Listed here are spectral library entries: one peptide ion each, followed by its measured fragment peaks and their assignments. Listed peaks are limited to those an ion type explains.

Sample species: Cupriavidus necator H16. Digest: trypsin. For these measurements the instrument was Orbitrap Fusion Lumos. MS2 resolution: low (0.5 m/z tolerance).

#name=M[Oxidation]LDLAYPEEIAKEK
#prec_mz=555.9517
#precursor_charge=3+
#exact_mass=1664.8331
1106.42 (37) y9;
944.32 (43) y8 13C;
943.41 (93) y8;
846.29 (21) y7;
723.25 (27) b6;
718.38 (13) y6 13C;
717.34 (51) y6;
703.18 (12) y12++;
560.19 (38) b5;
553.73 (44) y9++;
489.19 (16) b4;
475.27 (19) y4 or b8++;
472.17 (100) y8++;
423.96 (18) y7++;
348.12 (13) a3;
261.04 (25) b2;
233.05 (36) a2;
136.01 (60) immonium Y
Match probability: 0.99

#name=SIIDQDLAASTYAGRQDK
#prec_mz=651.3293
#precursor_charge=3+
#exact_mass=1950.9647
1096.36 (35) y10;
1025.34 (31) y9;
876.61 (62) y16++;
837.37 (25) y7;
819.77 (29) y15++;
762.63 (35) y14++;
674.33 (15) y6;
584.09 (21) y11++;
429.04 (30) b4;
243.99 (12) y2-H2O;
201.04 (41) b2;
173.07 (100) a2
Match probability: 0.99